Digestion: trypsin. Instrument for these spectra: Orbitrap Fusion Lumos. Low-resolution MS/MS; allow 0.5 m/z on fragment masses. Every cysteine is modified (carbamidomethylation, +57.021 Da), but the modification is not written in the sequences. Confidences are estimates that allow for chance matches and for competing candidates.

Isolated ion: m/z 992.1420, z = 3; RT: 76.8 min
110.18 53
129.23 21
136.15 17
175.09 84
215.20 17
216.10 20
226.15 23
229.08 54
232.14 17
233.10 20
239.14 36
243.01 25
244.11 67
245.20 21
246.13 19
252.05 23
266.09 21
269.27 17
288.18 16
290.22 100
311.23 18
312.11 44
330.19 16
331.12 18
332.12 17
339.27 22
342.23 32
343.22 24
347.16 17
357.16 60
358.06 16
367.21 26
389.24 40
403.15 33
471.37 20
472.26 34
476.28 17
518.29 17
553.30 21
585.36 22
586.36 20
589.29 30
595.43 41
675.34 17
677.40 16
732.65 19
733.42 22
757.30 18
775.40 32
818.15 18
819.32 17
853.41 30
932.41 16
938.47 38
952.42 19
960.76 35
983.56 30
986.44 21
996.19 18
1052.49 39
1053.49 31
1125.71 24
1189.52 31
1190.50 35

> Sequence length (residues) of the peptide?
27 residues.

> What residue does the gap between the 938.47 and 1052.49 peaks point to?
The gap equals 114.02 and corresponds to asparagine (N), which has a residue mass of 114.04.

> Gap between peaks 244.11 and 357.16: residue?
Observed 113.05, residue mass 113.08, matched to leucine or isoleucine (L/I).

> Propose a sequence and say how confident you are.
* ENLITHQFAGGTIGNTMHNYSVLADDR (secure)

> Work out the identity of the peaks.
  110.18 immonium H
  136.15 immonium Y
  175.09 y1
  216.10 a2
  226.15 b2-18
  244.11 b2
  290.22 y2
  357.16 b3
  358.06 b3 13C
  476.28 y4
  553.30 b5-18
  589.29 y5
  595.43 y10(2+)
  775.40 y7
  853.41 y15(2+)
  932.41 y17(2+)
  938.47 y8
  960.76 y18(2+)
  983.56 b8
  986.44 prec-18(3+)
  1052.49 y9
  1053.49 y9 13C
  1189.52 y10

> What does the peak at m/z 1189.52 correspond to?
It is y10 at m/z 1189.52: the last 10 residues (HNYSVLADDR), charge 1+.

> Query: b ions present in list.
b2, b3 and b8.

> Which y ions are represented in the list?
y1, y2, y4, y5, y7, y8, y9, y10, y15, y17 and y18.